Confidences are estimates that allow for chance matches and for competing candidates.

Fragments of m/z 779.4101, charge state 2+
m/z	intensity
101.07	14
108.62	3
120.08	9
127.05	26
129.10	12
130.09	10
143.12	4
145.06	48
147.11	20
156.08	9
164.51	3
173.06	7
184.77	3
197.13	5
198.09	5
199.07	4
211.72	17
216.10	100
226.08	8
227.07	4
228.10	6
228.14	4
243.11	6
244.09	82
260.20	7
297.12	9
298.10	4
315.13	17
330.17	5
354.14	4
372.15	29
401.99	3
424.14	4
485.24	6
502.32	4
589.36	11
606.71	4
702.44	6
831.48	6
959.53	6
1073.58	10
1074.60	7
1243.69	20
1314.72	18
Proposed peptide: [Carbamidomethyl]-DAAGLNQELSELLK (confidence 55%); D[Carbamidomethyl]AAGLNQELSELLK (confidence 35%)
Source protein: Large ribosomal subunit protein uL29 (rpmC, Q0K627)
Species: Cupriavidus necator
Peak labels for the leading candidate:
mz,ion
101.07,Imm-Q
129.10,y1-H2O
130.09,y1-NH3
145.06,a1
147.11,y1
173.06,b1
216.10,a2
226.08,b2-H2O
243.11,internal-NQ
244.09,b2
260.20,y2
297.12,b3-H2O
315.13,b3
330.17,internal-ELS
354.14,b4-H2O
372.15,b4
485.24,b5
502.32,y4
589.36,y5
702.44,y6
831.48,y7
1073.58,y9
1243.69,y11
1314.72,y12

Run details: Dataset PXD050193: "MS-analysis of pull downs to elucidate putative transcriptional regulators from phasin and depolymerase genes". The sample was obtained from Cupriavidus necator H16. Protease: trypsin. Measured on Q Exactive HF. Where isotope peaks gave a fragment's charge, it was converted to its singly charged m/z.